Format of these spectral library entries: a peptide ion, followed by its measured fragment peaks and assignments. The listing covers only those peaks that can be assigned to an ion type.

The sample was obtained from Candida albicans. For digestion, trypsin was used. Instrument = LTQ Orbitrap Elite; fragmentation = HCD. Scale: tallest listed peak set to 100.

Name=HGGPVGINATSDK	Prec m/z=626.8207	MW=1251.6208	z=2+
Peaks
110.0722,100 <H immonium>
195.0888,57 <b2>
129.1031,24 <y1-H2O>
147.1136,24 <y1>
1115.5759,21 <y12>
1058.5521,16 <y11>
349.1733,15 <y3>
234.0997,14 <b3-H2O>
617.8162,14 <prec-H2O++>
130.0870,13 <y1-NH3>
252.1105,13 <b3>
618.3364,12 <b7>
635.3008,12 <y6>
262.1405,12 <y2>
805.4114,12 <y8>
167.0938,10 <a2>
448.2327,9 <b5>
505.2545,9 <b6>
1001.5296,8 <y10>
450.2209,8 <y4>
521.2601,7 <y5>
732.3828,7 <b8>
983.5170,7 <y10-H2O>
803.4216,6 <b9>
$$$$
How sure: almost certain